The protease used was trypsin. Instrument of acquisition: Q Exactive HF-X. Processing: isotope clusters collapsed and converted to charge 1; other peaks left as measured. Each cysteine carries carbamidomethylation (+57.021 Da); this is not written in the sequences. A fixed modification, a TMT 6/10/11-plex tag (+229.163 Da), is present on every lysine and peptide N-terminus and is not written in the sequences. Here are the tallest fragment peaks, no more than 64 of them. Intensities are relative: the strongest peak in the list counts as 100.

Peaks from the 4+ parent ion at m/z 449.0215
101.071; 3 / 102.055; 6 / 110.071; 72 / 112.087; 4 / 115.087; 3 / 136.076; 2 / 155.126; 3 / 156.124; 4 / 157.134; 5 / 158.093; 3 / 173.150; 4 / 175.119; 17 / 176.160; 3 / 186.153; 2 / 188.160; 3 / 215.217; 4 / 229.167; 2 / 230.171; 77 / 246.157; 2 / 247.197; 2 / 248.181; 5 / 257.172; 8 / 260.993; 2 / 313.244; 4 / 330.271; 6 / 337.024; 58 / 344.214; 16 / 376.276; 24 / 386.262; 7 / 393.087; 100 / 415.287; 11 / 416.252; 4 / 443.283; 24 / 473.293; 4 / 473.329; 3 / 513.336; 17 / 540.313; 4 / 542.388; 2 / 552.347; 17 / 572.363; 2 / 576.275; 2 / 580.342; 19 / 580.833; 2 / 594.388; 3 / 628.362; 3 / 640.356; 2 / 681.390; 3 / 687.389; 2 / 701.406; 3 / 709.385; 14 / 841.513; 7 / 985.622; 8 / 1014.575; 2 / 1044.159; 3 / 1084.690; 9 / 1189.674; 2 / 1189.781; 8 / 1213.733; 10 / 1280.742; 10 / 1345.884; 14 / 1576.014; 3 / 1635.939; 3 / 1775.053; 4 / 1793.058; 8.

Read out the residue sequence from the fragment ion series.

Precursor m/z = 449.0215, charge = 4+, neutral mass = 1792.057 Da.

Start at 19.018 (water plus a proton) and follow the y series from the C-terminus:
y1 376.276: +357.258 = K(+229.16)
y2 513.336: +137.060 = H
y3 628.362: +115.026 = D
y4 985.622: +357.260 = K(+229.16)
y5 1084.690: +99.068 = V
y6 1213.733: +129.043 = E
MH+ exceeds the last y ion by 579.33, corresponding to a stretch that the mass alone does not identify

b ladder from the N-terminus, baseline proton = 1.007:
b1 344.214: +343.207 = N with the terminal +229.16
b2 443.283: +99.069 = V
b3 580.342: +137.059 = H
b4 709.385: +129.043 = E
b(n) 1280.742: +571.357 = a stretch that the mass alone does not identify
MH+ minus water minus the last b ion: 494.31 = tentatively H + K(+229.16), order unknown

NVHEVKDHK, calculated mass 1792.056 Da, is the peptide that was matched.

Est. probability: 99%
Ions assigned:
376.28  y1
513.34  y2
257.17  y2++
628.36  y3
985.62  y4
1084.69  y5
1213.73  y6
344.21  b1
443.28  b2
580.34  b3
709.39  b4
1280.74  b7
415.29  a2
552.35  a3
681.39  a4
1793.06  parent
572.36  int. VKD
701.41  int. EVKD
102.06  immonium E
110.07  immonium H
230.17  whole tag